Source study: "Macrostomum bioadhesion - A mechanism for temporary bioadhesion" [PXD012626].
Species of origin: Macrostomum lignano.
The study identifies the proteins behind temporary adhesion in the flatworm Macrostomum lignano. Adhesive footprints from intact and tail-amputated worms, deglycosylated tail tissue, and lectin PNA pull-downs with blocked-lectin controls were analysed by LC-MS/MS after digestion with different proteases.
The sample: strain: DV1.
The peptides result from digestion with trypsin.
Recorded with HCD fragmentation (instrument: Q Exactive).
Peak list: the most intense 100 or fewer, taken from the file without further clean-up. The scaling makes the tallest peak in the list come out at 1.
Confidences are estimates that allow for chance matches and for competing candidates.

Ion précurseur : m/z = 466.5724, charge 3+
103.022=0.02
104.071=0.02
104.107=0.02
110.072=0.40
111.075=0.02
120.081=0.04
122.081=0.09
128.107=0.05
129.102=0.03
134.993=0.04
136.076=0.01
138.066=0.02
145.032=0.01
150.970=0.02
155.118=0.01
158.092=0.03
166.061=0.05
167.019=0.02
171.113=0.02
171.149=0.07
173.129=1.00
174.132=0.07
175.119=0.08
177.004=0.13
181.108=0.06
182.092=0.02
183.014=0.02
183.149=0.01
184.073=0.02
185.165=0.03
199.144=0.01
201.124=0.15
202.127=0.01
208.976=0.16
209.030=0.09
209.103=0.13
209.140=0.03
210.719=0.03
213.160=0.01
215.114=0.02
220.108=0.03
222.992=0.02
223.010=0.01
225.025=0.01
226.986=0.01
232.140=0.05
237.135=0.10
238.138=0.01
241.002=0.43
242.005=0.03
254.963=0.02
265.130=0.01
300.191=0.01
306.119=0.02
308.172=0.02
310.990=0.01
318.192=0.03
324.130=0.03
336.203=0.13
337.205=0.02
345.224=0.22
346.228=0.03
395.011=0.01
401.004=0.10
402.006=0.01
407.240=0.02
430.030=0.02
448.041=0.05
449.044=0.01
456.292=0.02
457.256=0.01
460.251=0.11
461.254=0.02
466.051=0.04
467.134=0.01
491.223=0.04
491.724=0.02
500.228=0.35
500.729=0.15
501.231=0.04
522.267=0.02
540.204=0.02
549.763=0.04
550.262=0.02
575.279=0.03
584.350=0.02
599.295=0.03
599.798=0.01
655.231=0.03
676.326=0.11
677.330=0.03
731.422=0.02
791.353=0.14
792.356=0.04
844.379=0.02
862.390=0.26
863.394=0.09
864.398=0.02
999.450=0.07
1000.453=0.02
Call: SLVVHADTDDLGR [99%]
Precursor error: +0.5 ppm | Bonds covered: 11 of 12 | Observed mass: 1396.695 Da | Residues whose order the peaks leave open: S1-L2
Fragment matches: 110.07 immonium H, 111.08 immonium H isotope, 158.09 y1-NH3, 171.11 internal-LG, 171.15 internal-VV-CO, 173.13 a2, 174.13 a2 isotope, 175.12 y1, 181.11 internal-HA-CO, 185.17 internal-LV-CO, 199.14 internal-VV, 201.12 b2, 202.13 b2 isotope, 209.10 internal-HA, 209.14 internal-VH-CO, 213.16 internal-LV, 215.11 y2-NH3, 232.14 y2, 237.14 internal-VH, 238.14 internal-VH isotope, 300.19 b3, 308.17 internal-VHA, 324.13 internal-HAD, 336.20 internal-VVH, 337.21 internal-VVH isotope, 345.22 y3, 346.23 y3 isotope, 407.24 internal-VVHA, 460.25 y4, 461.25 y4 isotope, 491.22 y9-H2O^2, 491.72 y9-H2O^2 isotope, 500.23 y9^2, 500.73 y9^2 isotope, 501.23 y9^2 2nd isotope, 549.76 y10^2, 550.26 y10^2 isotope, 575.28 y5, 599.30 y11^2, 599.80 y11^2 isotope, 676.33 y6, 677.33 y6 isotope, 791.35 y7, 792.36 y7 isotope, 844.38 y8-H2O, 862.39 y8, 863.39 y8 isotope, 864.40 y8 2nd isotope, 999.45 y9, 1000.45 y9 isotope